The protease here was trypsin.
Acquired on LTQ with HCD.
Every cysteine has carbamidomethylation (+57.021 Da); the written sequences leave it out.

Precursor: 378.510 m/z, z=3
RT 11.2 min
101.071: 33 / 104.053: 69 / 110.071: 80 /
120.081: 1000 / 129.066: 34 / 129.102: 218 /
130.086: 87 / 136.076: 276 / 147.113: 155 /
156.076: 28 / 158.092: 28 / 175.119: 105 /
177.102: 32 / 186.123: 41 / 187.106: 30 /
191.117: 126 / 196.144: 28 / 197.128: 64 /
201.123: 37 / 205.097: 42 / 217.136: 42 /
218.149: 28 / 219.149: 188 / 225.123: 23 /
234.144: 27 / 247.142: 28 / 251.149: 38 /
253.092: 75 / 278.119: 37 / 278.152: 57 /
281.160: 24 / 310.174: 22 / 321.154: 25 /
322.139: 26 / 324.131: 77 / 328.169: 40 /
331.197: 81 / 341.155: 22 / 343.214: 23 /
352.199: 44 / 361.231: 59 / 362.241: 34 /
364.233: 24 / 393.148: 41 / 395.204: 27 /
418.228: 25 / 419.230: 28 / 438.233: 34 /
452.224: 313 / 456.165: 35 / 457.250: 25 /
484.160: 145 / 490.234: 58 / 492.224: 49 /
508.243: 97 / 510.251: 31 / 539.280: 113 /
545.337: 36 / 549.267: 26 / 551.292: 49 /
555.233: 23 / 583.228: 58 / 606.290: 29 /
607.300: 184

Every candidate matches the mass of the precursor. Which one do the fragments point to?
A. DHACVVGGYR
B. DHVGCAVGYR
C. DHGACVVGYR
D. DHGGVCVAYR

(A)

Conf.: 0.99
Assigned peaks: [(175.12, "y1"), (395.20, "y3"), (452.22, "y4"), (551.29, "y5"), (253.09, "b2"), (324.13, "b3"), (484.16, "b4"), (583.23, "b5"), (158.09, "y1-NH3"), (321.15, "y2-NH3"), (456.17, "a4"), (555.23, "a5"), (110.07, "imm. H"), (136.08, "imm. Y")]